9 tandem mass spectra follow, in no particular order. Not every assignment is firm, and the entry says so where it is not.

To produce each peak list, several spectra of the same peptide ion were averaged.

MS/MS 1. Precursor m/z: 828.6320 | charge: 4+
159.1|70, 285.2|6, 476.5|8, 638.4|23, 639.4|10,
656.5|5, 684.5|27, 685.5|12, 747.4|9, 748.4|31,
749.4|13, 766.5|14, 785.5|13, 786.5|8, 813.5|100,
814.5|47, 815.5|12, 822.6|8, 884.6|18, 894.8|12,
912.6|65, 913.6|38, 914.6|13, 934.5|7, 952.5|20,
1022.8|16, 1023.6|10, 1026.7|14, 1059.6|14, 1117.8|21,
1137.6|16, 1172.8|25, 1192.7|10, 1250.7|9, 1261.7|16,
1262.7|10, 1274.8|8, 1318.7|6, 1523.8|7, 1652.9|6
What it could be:
1. RPSLTEEVFSDGWFHTGDIGEWQSNGTMK - 90%
Mods: none
Residues whose order the peaks leave open: R1-E6, S10-D11, W13-H15, T16-D18, G20-E21, W22-K29
Assignments: 159.1: immonium W | 476.5: y8 2+ | 656.5: a6 | 684.5: b6 | 685.5: b6 iso1 | 747.4: y7-H2O | 748.4: y7-NH3 | 749.4: y7-NH3 iso1 | 785.5: a7 | 813.5: b7 | 814.5: b7 iso1 | 884.6: a8 | 912.6: b8 | 913.6: b8 iso1 | 934.5: y8-NH3 | 1022.8: b18-H2O 2+ | 1059.6: b9 | 1137.6: y10 | 1250.7: y11 | 1261.7: b11 | 1262.7: b11 iso1 | 1318.7: b12 | 1523.8: y14

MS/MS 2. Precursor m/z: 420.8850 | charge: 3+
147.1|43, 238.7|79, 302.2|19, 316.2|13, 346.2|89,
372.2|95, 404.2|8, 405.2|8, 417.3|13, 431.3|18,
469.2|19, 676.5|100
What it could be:
1. SHM(+15.99)NVPFTLAK - 90%
Mods: oxidation on M3
Residues whose order the peaks leave open: S1-M3, N4-V5, P6-A10
Assignments: 147.1: y1 | 372.2: b3 | 469.2: b4-NH3 | 676.5: y6

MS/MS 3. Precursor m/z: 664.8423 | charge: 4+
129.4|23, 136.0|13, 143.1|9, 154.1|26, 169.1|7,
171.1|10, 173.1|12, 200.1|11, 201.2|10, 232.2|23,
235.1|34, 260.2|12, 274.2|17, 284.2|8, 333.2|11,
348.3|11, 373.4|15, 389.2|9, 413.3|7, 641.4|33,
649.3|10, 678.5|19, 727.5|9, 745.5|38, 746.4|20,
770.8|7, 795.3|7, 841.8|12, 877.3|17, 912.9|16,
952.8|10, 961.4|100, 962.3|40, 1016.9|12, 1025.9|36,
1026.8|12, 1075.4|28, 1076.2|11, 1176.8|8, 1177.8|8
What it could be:
1. SM(+15.99)LC(+57.02)VEPAAVERPITLKPGEEWK - 99%
Mods: oxidation on M2 and carbamidomethylation on C4
Residues whose order the peaks leave open: S1-M2, V10-E11, P13-K17, P18-E21, W22-K23
Assignments: 235.1: b2 | 333.2: y2 | 348.3: b3 | 373.4: y6 2+ | 641.4: y17 3+ | 649.3: y11 2+ | 727.5: y12 2+ | 745.5: y6 | 746.4: y6 iso1 | 770.8: y20 3+ | 841.8: y14 2+ | 877.3: y15 2+ | 912.9: y16 2+ | 961.4: y17 2+ | 1025.9: y18 2+ | 1075.4: y19 2+

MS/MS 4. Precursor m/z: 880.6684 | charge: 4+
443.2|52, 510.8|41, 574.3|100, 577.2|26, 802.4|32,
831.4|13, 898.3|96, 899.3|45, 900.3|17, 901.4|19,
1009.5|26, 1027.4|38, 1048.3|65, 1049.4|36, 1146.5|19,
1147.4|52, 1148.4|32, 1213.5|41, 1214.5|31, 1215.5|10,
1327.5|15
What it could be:
1. RPASNM(+15.99)DPYVVTSLIAETTMLWEPSHSNGDGK - 60%
Assignments: 443.2: b8 2+ | 574.3: b10 2+ | 577.2: y6 | 898.3: y9 | 899.3: y9 iso1 | 1009.5: y10-H2O | 1027.4: y10 | 1048.3: b9 | 1049.4: b9 iso1 | 1147.4: b10 | 1148.4: b10 iso1 | 1213.5: y11 | 1214.5: y11 iso1

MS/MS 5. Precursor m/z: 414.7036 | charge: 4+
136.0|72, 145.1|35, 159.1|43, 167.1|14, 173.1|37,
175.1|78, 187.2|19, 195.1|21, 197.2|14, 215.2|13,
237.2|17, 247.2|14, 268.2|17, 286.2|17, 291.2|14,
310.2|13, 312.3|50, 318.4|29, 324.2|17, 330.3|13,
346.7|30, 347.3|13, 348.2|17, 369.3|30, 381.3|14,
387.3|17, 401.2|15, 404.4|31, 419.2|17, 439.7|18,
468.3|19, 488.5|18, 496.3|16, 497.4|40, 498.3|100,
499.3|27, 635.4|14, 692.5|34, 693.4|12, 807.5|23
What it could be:
1. TALTYIDADGHWHR - 99%
Mods: none
Residues whose order the peaks leave open: T1-A2, Y5-I6
Assignments: 136.0: immonium Y | 145.1: a2 | 159.1: immonium W | 173.1: b2 | 175.1: y1 | 268.2: b3-H2O | 286.2: b3 | 312.3: y2 | 318.4: y4 2+ | 346.7: y5 2+ | 369.3: b4-H2O | 387.3: b4 | 404.4: y6 2+ | 439.7: y7 2+ | 497.4: y8 2+ | 498.3: y3 | 499.3: y3 iso1 | 635.4: y4 | 692.5: y5 | 693.4: y5 iso1 | 807.5: y6

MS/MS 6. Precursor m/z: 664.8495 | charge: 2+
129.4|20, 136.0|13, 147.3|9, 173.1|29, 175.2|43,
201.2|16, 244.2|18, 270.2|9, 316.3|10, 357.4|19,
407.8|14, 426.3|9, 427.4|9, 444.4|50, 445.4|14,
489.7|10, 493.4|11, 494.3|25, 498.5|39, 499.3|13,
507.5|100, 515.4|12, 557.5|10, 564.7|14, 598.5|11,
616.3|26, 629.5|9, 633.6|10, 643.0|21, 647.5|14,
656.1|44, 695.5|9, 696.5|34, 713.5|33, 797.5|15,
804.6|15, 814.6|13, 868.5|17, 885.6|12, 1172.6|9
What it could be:
1. SLDQATPGDIRR - 99%
Mods: none
Residues whose order the peaks leave open: S1-L2, P7-R11
Assignments: 173.1: a2 | 175.2: y1 | 201.2: b2 | 316.3: b3 | 357.4: y6 2+ | 407.8: y7 2+ | 426.3: b4-H2O | 427.4: y3-NH3 or b4-NH3 | 444.4: y3 or b4 | 498.5: y9-H2O 2+ | 507.5: y9 2+ | 515.4: b5 | 598.5: y5-H2O or b6-H2O | 616.3: b6 or y5 | 656.1: parent-H2O 2+ | 695.5: y6-H2O or b7-H2O | 696.5: b7-NH3 or y6-NH3 | 713.5: y6 | 797.5: y7-NH3 | 814.6: y7 | 868.5: y8-NH3 or b9-NH3 | 885.6: y8

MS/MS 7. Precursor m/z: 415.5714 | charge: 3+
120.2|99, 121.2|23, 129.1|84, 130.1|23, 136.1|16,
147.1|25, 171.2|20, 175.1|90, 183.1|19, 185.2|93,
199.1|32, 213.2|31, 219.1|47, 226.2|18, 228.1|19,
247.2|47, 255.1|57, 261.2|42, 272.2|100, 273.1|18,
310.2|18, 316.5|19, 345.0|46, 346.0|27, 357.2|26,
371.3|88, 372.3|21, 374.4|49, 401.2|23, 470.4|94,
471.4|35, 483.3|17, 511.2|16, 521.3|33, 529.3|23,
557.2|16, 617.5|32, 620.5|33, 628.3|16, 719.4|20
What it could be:
1. VKEGDVFVVPR - 99%
Mods: none
Residues whose order the peaks leave open: V1-K2, G4-D5
Assignments: 120.2: immonium F | 175.1: y1 | 228.1: b2 | 272.2: y2 | 357.2: b3 | 371.3: y3 | 372.3: y3 iso1 | 470.4: y4 | 471.4: y4 iso1 | 529.3: b5 | 617.5: y5 | 628.3: b6

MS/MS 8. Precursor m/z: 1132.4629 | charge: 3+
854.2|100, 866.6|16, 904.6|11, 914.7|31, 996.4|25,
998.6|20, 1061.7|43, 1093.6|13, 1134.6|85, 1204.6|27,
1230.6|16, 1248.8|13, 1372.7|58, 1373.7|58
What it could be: unassigned

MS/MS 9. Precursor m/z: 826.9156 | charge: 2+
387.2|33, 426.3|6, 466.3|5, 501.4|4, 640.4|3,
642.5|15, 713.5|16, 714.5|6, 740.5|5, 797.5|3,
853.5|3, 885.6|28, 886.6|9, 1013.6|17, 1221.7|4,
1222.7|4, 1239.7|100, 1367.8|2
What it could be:
1. VGEQPEQATAAALPDR - 90%
Mods: none
Residues whose order the peaks leave open: V1-E3, P5-E6, A8-T9, A11-L13, P14-R16
Assignments: 387.2: y3 | 640.4: b6 | 642.5: y6 | 713.5: y7 | 714.5: y7 iso1 | 740.5: a7 | 797.5: y8-NH3 | 885.6: y9 | 886.6: y9 iso1 | 1013.6: y10 | 1221.7: y12-H2O | 1222.7: y12-NH3 | 1239.7: y12 | 1367.8: y13

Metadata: Organism(s): Zea mays. Fragmentation was carried out by HCD. Low-resolution MS/MS; allow 0.5 m/z on fragment masses.